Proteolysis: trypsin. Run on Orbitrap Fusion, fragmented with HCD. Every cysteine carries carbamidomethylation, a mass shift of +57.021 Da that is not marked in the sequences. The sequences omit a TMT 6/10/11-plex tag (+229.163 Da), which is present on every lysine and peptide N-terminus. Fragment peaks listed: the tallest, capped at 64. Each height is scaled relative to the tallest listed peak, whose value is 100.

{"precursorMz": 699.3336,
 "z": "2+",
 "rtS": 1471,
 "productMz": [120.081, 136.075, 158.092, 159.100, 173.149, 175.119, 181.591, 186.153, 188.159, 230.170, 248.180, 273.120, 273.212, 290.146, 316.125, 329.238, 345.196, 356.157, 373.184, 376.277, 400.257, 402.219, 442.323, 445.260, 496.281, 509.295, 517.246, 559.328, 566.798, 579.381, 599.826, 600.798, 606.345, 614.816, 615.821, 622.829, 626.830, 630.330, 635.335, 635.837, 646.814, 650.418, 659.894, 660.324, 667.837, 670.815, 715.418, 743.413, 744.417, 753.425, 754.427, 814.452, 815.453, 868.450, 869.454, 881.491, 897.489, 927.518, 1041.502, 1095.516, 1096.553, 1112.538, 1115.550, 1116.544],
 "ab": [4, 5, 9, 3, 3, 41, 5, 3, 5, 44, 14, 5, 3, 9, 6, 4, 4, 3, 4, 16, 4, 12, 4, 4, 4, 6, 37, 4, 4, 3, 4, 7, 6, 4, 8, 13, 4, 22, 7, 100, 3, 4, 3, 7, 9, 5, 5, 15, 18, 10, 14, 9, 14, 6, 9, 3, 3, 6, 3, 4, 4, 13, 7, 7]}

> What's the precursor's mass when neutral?
1396.653 Da, which is the difference m/z − 1.00728 multiplied by 2.

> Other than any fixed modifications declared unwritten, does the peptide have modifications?
Yes, list oxidation on M7 and oxidation on M8.

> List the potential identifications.
GDDLLAM[+15.9949]M[+15.9949]DR (prob. 99%)

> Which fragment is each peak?
158.09 -> y1-NH3, 175.12 -> y1, 230.17 -> cleaved tag, 273.12 -> y2-NH3, 290.15 -> y2, 373.18 -> y3-CH4SO, 402.22 -> b2, 517.25 -> b3, 630.33 -> b4, 715.42 -> a5, 743.41 -> b5, 814.45 -> b6, 897.49 -> b7-CH4SO